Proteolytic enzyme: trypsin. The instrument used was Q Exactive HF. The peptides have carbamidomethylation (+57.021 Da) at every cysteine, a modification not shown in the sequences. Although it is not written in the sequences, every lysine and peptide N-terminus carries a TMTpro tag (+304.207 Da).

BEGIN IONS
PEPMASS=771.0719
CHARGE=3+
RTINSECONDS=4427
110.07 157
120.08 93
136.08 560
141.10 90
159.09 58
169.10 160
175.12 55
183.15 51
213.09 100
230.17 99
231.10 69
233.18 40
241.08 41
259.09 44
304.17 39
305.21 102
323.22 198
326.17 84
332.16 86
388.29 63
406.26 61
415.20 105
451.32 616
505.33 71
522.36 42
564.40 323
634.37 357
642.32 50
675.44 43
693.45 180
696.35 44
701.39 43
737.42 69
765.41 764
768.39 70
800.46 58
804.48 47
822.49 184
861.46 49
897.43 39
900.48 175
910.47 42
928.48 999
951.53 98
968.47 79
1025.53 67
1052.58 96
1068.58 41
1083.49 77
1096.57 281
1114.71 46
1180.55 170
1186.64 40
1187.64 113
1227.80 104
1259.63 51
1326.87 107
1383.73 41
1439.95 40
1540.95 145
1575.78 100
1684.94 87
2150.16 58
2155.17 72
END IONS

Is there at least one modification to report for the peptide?
No modification to report.

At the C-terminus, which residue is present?
Lysine (K).

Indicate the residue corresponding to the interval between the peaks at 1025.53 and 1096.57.
For a gap of 71.04, the match is alanine (A), with residue mass 71.04.

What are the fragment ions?
451.32  y1 +K
564.40  y2 +L
693.45  y3 +E
822.49  y4 +E
951.53  y5 +E
1052.58  y6 +T
1383.73  y9 +PAY
406.26  b1 +T
505.33  b2 +V
634.37  b3 +E
765.41  b4 +M
928.48  b5 +Y
1025.53  b6 +P
1096.57  b7 +A
1259.63  b8 +Y
675.44  y3-H2O
804.48  y4-H2O
910.47  b5-H2O
737.42  a4
900.48  a5
1068.58  a7
141.10  int(PA-CO)
169.10  int(PA)
213.09  int(TE-H2O)
231.10  int(TE)
241.08  int(EE-H2O)
259.09  int(EE)
332.16  int(YPA)
136.08  imm Y
305.21  tag ion

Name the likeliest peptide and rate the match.
TVEMYPAYTEEELK, 99%